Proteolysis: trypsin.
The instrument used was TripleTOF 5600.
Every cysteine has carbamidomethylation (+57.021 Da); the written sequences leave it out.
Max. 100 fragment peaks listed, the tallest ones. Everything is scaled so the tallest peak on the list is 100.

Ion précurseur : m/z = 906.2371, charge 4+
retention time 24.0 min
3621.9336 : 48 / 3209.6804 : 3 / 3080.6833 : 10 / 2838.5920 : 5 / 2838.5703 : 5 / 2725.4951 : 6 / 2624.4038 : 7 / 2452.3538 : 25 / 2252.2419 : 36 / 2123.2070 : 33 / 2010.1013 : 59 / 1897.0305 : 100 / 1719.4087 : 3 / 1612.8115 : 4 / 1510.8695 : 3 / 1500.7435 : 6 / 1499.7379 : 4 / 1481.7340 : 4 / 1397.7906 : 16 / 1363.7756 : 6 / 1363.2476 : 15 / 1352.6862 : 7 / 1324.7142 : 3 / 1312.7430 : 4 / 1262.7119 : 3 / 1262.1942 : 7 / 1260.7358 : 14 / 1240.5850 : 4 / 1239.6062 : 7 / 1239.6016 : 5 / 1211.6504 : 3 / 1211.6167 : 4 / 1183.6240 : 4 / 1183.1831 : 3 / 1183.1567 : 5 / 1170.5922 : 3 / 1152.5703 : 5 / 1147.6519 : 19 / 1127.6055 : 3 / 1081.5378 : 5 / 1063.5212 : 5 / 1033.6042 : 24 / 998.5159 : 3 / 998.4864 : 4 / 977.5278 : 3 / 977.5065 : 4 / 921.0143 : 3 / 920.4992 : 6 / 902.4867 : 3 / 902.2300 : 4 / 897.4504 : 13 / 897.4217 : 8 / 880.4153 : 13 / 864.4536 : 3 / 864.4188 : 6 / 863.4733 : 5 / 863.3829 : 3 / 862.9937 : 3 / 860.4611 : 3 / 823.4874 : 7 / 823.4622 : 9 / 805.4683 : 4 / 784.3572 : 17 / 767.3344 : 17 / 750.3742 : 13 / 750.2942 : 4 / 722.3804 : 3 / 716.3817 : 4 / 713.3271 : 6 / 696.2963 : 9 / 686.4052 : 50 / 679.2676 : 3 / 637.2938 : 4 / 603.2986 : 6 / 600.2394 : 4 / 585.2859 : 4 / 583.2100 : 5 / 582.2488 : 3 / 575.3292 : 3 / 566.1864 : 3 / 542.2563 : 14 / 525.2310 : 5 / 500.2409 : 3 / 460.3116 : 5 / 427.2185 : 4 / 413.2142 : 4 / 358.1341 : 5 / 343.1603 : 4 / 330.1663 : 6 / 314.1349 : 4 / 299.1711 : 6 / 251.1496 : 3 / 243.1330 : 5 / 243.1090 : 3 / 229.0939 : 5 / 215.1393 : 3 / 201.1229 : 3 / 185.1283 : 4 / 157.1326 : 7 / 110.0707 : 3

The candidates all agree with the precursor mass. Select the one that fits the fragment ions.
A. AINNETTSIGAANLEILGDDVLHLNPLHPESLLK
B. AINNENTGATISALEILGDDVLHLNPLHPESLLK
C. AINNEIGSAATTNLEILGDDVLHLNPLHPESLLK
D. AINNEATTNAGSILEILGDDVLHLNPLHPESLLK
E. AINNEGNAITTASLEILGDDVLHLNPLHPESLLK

Pick E, AINNEGNAITTASLEILGDDVLHLNPLHPESLLK. b and y ions matched: 25 for A, 26 for B, 25 for C, 25 for D and 37 for E.

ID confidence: 0.99
Fragment assignments: y4 460.31 | y6 +PE 686.41 | y7 +H 823.46 | y9 +PL 1033.60 | y10 +N 1147.65 | y11 +L 1260.74 | y12 +H 1397.79 | y13 +L 1510.87 | y14++ +V 805.47 | y15++ +D 862.99 | y16++ +D 920.50 | y17 +G 1897.03 | y18 +L 2010.10 | y19 +I 2123.21 | y20 +E 2252.24 | y21++ +L 1183.16 | y22 +S 2452.35 | y23++ +A 1262.19 | y24 +T 2624.40 | y24++ 1312.74 | y25 +T 2725.50 | y25++ 1363.25 | y26 +I 2838.57 | y29 +GNA 3080.68 | y30 +E 3209.68 | y32++ +NN 1719.41 | b2 +AI 185.13 | b3 +N 299.17 | b4 +N 413.21 | b5 +E 542.26 | b7 +GN 713.33 | b8 +A 784.36 | b9 +I 897.45 | b10 +T 998.49 | b12 +TA 1170.59 | b15 +SLE 1499.74 | b16 +I 1612.81 | b5-NH3 525.23 | b6-NH3 582.25 | b7-NH3 696.30 | b8-NH3 767.33 | b9-NH3 880.42 | b11-H2O 1081.54 | b12-H2O 1152.57 | b13-H2O 1239.60 | b13-NH3 1240.59 | b14-H2O 1352.69 | b15-H2O 1481.73 | a2 157.13 | p 3621.93 | internal SL 201.12 | internal IT 215.14 | internal NN 229.09 | internal GNA 243.11 | internal LE 243.13 | internal LH 251.15 | internal PES 314.13 | internal SLE 330.17 | internal NNE 358.13 | internal PESL 427.22 | imm. H 110.07 | b15 13C 1500.74